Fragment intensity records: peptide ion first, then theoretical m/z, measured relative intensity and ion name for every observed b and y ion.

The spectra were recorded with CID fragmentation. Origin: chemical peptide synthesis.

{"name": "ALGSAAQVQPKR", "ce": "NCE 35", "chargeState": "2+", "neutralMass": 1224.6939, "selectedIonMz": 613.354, "productMz": [175.119, 185.128, 242.150, 303.214, 329.182, 400.267, 449.267, 471.256, 492.783, 521.294, 526.298, 528.325, 577.836, 599.315, 627.394, 698.383, 755.452, 826.489, 897.526, 923.495, 984.559, 1041.580, 1051.589], "RelativeIntensity": [4, 4, 3, 3, 3, 100, 8, 5, 17, 73, 2, 49, 14, 9, 38, 18, 39, 71, 19, 2, 5, 21, 9], "annotation": ["y1", "b2", "b3", "y2", "b4", "y3", "y8 2+", "b6", "y9 2+", "y10 2+", "b11 2+", "y4", "y11 2+", "b7", "y5", "b8", "y6", "y7", "y8", "b10", "y9", "y10", "b11"]}

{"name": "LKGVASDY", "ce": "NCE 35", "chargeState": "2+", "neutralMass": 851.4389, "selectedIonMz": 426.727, "productMz": [182.081, 242.186, 278.676, 297.108, 299.208, 336.190, 370.185, 384.140, 398.276, 455.177, 469.313, 554.246, 556.345, 611.267, 671.372, 739.362], "RelativeIntensity": [66, 19, 3, 35, 2, 12, 3, 25, 60, 55, 32, 2, 22, 35, 100, 14], "annotation": ["y1", "b2", "b6 2+", "y2", "b3", "b7 2+", "y7 2+", "y3", "b4", "y4", "b5", "y5", "b6", "y6", "b7", "y7"]}

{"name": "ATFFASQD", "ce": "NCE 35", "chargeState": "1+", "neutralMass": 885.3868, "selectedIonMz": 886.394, "productMz": [320.160, 349.135, 420.173, 467.229, 538.266, 567.241, 625.298, 714.309, 753.357, 815.357], "RelativeIntensity": [1, 5, 10, 11, 47, 25, 34, 31, 100, 2], "annotation": ["b3", "y3", "y4", "b4", "b5", "y5", "b6", "y6", "b7", "y7"]}

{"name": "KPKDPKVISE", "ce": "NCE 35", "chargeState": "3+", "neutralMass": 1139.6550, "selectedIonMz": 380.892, "productMz": [148.060, 226.155, 235.092, 288.174, 336.700, 347.716, 354.250, 397.250, 453.792, 458.261, 469.277, 497.308, 506.787, 672.393], "RelativeIntensity": [39, 26, 55, 3, 97, 5, 8, 5, 68, 5, 29, 100, 26, 13], "annotation": ["y1", "b2", "y2", "y5 2+", "y6 2+", "b6 2+", "b3", "b7 2+", "b8 2+", "y8 2+", "b4", "b9 2+", "y9 2+", "y6"]}

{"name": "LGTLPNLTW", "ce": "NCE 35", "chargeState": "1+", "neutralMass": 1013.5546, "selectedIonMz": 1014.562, "productMz": [419.229, 533.272, 596.340, 630.325, 709.424, 743.409, 810.472, 844.456, 901.478], "RelativeIntensity": [2, 1, 8, 100, 18, 9, 48, 2, 7], "annotation": ["y3", "y4", "b6", "y5", "b7", "y6", "b8", "y7", "y8"]}

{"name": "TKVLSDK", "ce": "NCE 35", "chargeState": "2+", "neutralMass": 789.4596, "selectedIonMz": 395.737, "productMz": [147.113, 230.150, 262.140, 329.218, 345.213, 349.172, 442.302, 462.256, 529.334, 561.324, 644.361, 689.419], "RelativeIntensity": [6, 25, 2, 12, 9, 10, 5, 28, 2, 100, 11, 1], "annotation": ["y1", "b2", "y2", "b3", "y6 2+", "y3", "b4", "y4", "b5", "y5", "b6", "y6"]}

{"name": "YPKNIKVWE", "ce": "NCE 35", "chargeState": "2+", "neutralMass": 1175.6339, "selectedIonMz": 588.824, "productMz": [261.123, 334.140, 372.724, 389.218, 394.719, 422.258, 433.208, 458.766, 503.261, 507.293, 515.298, 561.303, 616.345, 674.387, 744.440, 788.430, 843.509, 916.525, 1013.578, 1029.588], "RelativeIntensity": [6, 26, 6, 8, 2, 7, 5, 100, 7, 62, 76, 21, 12, 8, 22, 26, 47, 18, 4, 4], "annotation": ["b2", "y2", "b6 2+", "b3", "y6 2+", "b7 2+", "y3", "y7 2+", "b4", "y8 2+", "b8 2+", "y4", "b5", "y5", "b6", "y6", "b7", "y7", "y8", "b8"]}

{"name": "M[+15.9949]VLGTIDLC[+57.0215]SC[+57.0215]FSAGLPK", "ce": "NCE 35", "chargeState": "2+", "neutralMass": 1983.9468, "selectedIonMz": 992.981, "productMz": [357.250, 360.195, 414.271, 417.217, 483.739, 485.308, 518.264, 563.755, 572.340, 620.297, 631.348, 677.810, 719.409, 734.352, 746.375, 784.876, 813.387, 859.459, 869.929, 879.439, 966.471, 1019.490, 1106.522, 1126.502, 1239.586, 1266.553, 1354.613, 1413.621, 1467.697, 1500.653, 1568.745, 1571.690, 1625.766, 1628.712, 1738.850, 1741.796, 1837.919, 1838.849], "RelativeIntensity": [7, 17, 11, 7, 4, 9, 9, 4, 13, 7, 13, 7, 13, 13, 24, 7, 11, 17, 100, 65, 30, 4, 7, 37, 30, 11, 76, 4, 24, 7, 9, 9, 26, 7, 4, 30, 7, 7], "annotation": ["y3", "b3", "y4", "b4", "y9 2+", "y5", "b5", "y10 2+", "y6", "y11 2+", "b6", "y12 2+", "y7", "y13 2+", "b7", "y14 2+", "y15 2+", "b8", "y16 2+", "y8", "y9", "b9", "b10", "y10", "y11", "b11", "y12", "b12", "y13", "b13", "y14", "b14", "y15", "b15", "y16", "b16", "y17", "b17"]}

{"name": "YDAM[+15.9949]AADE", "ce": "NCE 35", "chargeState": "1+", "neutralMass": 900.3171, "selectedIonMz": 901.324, "productMz": [334.124, 350.135, 405.162, 497.170, 552.197, 568.207, 623.234, 639.244, 738.261, 754.271], "RelativeIntensity": [2, 5, 12, 22, 8, 26, 14, 74, 1, 100], "annotation": ["y3", "b3", "y4", "b4", "y5", "b5", "y6", "b6", "y7", "b7"]}

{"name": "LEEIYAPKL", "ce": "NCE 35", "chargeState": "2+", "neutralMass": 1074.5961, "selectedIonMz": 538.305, "productMz": [243.134, 260.197, 296.179, 357.250, 372.177, 417.242, 428.287, 472.758, 481.763, 485.261, 591.350, 648.324, 704.434, 719.361, 816.414, 833.477, 944.509, 962.519], "RelativeIntensity": [35, 7, 1, 34, 23, 3, 31, 100, 17, 20, 49, 14, 21, 19, 14, 75, 6, 6], "annotation": ["b2", "y2", "y5 2+", "y3", "b3", "y7 2+", "y4", "b8 2+", "y8 2+", "b4", "y5", "b5", "y6", "b6", "b7", "y7", "b8", "y8"]}

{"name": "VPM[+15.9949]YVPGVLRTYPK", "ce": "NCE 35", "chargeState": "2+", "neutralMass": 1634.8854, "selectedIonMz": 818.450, "productMz": [244.166, 344.164, 507.227, 508.277, 515.806, 606.296, 664.378, 696.871, 720.389, 745.397, 760.370, 768.916, 777.462, 859.438, 933.552, 1030.604, 1129.673, 1292.736, 1392.734, 1439.771], "RelativeIntensity": [3, 3, 18, 6, 3, 26, 3, 6, 8, 3, 5, 32, 11, 2, 3, 100, 9, 5, 11, 2], "annotation": ["y2", "b3", "b4", "y4", "y9 2+", "b5", "y5", "b12 2+", "y12 2+", "b13 2+", "b7", "y13 2+", "y6", "b8", "y8", "y9", "y10", "y11", "b12", "y12"]}

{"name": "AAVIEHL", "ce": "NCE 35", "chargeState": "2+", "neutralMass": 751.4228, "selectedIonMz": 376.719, "productMz": [132.102, 143.081, 242.150, 269.161, 305.682, 311.171, 341.200, 355.234, 398.203, 484.277, 511.287, 610.356, 621.336, 681.393], "RelativeIntensity": [2, 29, 29, 3, 58, 2, 2, 13, 25, 2, 75, 100, 5, 3], "annotation": ["y1", "b2", "b3", "y2", "y5 2+", "b6 2+", "y6 2+", "b4", "y3", "b5", "y4", "y5", "b6", "y6"]}

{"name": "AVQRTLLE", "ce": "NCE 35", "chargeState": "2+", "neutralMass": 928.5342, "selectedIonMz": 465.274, "productMz": [148.060, 171.113, 261.145, 299.171, 335.206, 374.229, 380.222, 391.748, 429.756, 475.276, 556.320, 631.377, 669.404, 759.436, 782.488], "RelativeIntensity": [29, 13, 56, 7, 7, 4, 31, 44, 4, 4, 9, 13, 82, 47, 100], "annotation": ["y1", "b2", "y2", "b3", "b6 2+", "y3", "y6 2+", "b7 2+", "y7 2+", "y4", "b5", "y5", "b6", "y6", "b7"]}